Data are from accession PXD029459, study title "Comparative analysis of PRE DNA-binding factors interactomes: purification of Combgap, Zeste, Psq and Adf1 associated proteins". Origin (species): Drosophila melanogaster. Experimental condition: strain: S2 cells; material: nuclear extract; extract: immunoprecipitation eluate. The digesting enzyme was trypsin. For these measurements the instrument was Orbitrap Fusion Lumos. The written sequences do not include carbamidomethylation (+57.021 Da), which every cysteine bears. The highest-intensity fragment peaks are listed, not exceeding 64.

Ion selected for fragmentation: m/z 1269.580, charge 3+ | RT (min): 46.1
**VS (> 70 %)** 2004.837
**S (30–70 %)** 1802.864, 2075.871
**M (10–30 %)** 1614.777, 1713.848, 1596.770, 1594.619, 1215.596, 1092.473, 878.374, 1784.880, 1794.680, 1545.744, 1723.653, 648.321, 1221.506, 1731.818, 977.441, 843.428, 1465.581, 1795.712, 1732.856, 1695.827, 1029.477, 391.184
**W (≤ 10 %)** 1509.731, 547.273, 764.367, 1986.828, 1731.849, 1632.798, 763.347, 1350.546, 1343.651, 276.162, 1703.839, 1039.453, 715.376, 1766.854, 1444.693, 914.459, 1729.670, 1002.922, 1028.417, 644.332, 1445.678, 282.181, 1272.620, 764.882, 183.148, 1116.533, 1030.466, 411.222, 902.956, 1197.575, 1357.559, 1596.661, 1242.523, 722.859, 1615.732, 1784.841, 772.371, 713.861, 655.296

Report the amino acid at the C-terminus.
Residue: lysine (K).

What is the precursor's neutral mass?
Mass (neutral) 3805.718 Da, computed as (m/z − 1.00728) × 3.

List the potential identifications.
FKAPEAAGAADSVGATTSVAPIAEEDEEDVDDTGVDEK
Certainty: 0.99

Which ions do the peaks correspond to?
int API 282.181
y3 391.184
int PIAE 411.222
y5 547.273
b6 644.332
y6 648.321
int PIAEED 655.296
b16-H2O^2 713.861
b7 715.376
b16^2 722.859
y7 763.347
b17-H2O^2 764.367
b17-NH3^2 764.882
b9 843.428
y8 878.374
b10 914.459
y9 977.441
y18^2 1002.922
y10 1092.473
b12 1116.533
b13-H2O 1197.575
b13 1215.596
y11 1221.506
b14 1272.620
b15 1343.651
y12 1350.546
b16 1444.693
y13 1465.581
b17 1545.744
y14 1594.619
b18-H2O 1614.777
b18-NH3 1615.732
b18 1632.798
b19-H2O 1713.848
y15 1723.653
b19 1731.849
b19 iso1 1732.856
b20-H2O 1784.880
y16 1794.680
b20 1802.864
y18-H2O 1986.828
y18 2004.837
y19 2075.871

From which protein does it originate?
Nascent polypeptide-associated complex subunit alpha (Nacalpha, Q94518), residues 143 to 180.

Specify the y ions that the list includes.
y3, y5, y6, y7, y8, y9, y10, y11, y12, y13, y14, y15, y16, y18 and y19.

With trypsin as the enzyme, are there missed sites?
1 found, after K2.

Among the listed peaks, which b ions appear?
b6, b7, b9, b10, b12, b13, b14, b15, b16, b17, b18, b19 and b20.